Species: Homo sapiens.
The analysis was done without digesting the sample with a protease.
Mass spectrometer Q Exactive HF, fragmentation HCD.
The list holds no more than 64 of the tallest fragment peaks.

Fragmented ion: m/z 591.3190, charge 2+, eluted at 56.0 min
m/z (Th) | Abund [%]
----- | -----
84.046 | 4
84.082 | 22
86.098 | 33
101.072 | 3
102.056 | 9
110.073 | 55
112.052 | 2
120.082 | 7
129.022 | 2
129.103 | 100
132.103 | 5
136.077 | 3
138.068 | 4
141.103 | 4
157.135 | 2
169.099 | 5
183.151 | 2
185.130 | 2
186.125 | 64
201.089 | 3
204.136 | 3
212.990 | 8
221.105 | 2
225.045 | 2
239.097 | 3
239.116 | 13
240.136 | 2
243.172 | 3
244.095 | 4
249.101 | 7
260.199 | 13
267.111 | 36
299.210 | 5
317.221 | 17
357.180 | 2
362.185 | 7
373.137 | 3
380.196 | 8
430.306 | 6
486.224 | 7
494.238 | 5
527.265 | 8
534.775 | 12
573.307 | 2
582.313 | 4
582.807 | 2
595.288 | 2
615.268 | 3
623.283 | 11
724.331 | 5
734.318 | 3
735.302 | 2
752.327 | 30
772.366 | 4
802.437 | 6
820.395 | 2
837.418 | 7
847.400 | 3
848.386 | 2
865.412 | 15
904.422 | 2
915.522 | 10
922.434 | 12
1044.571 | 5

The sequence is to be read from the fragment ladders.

Precursor at m/z 591.3190 and 2+, hence neutral mass 1180.623 Da.

Beginning at water plus a proton (19.018), read the y ions from the C-terminus:
y1 132.103: +113.085 = L/I
y2 260.199: +128.096 = K
y3 317.221: +57.022 = G
y4 430.306: +113.085 = L/I
y ion 802.437: +372.131 = an unresolved gap
y ion 915.522: +113.085 = L/I
y ion 1044.571: +129.049 = E
Final y -> MH+: 137.06 = H

b-ion ladder, read starting at the N-terminus, from a single proton (1.007):
b2 267.111: +266.104 = possibly E + H
b3 380.196: +113.085 = L/I
b4 494.238: +114.042 = N
b5 623.283: +129.045 = E
b6 752.327: +129.044 = E
b7 865.412: +113.085 = L/I
b8 922.434: +57.022 = G
Gap from the last b ion to MH+ - H2O: 241.19 = possibly K + L/I

The spectrum matches HELNEEIGKL, whose calculated mass is 1180.609 Da. Telling L from I takes more than these masses.

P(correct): 0.99
Matched peaks: {"84.046": "immonium E-H2O", "84.082": "immonium K-NH3", "86.098": "immonium L/I", "102.056": "immonium E", "110.073": "immonium H", "132.103": "y1+", "186.125": "GK internal", "239.116": "a2+", "243.172": "y2-NH3+", "244.095": "NE internal", "249.101": "b2-H2O+", "260.199": "y2+", "267.111": "b2+", "299.210": "y3-H2O+", "317.221": "y3+", "357.180": "ELN internal", "362.185": "b3-H2O+", "373.137": "NEE internal", "380.196": "b3+", "430.306": "y4+", "486.224": "ELNE internal", "494.238": "b4+", "582.313": "precursor-H2O++", "582.807": "precursor-NH3++", "595.288": "a5+", "623.283": "b5+", "724.331": "a6+", "734.318": "b6-H2O+", "735.302": "b6-NH3+", "752.327": "b6+", "802.437": "y7+", "837.418": "a7+", "847.400": "b7-H2O+", "848.386": "b7-NH3+", "865.412": "b7+", "904.422": "b8-H2O+", "915.522": "y8+", "922.434": "b8+", "1044.571": "y9+"}